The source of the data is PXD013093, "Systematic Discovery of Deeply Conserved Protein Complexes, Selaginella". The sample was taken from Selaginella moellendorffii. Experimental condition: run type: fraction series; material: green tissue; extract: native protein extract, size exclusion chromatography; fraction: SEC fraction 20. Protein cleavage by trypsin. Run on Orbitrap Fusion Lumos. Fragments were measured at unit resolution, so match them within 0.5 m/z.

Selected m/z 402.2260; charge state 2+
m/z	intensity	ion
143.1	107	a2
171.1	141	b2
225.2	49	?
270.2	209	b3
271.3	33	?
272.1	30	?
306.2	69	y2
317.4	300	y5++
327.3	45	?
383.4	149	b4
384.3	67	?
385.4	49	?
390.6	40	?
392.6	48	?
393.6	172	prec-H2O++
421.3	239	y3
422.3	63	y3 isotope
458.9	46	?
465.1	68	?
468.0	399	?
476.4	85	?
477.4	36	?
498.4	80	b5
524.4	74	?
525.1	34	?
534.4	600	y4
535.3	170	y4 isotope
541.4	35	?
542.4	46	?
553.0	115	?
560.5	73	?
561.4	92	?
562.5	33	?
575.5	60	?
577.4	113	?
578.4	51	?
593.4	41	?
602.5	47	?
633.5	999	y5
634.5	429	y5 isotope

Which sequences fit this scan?
GIVLDMR [90%]

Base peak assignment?
The m/z 633.5 peak is y5, meaning the last 5 residues (VLDMR), charge 1+.

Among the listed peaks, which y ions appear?
y2, y3, y4 and y5.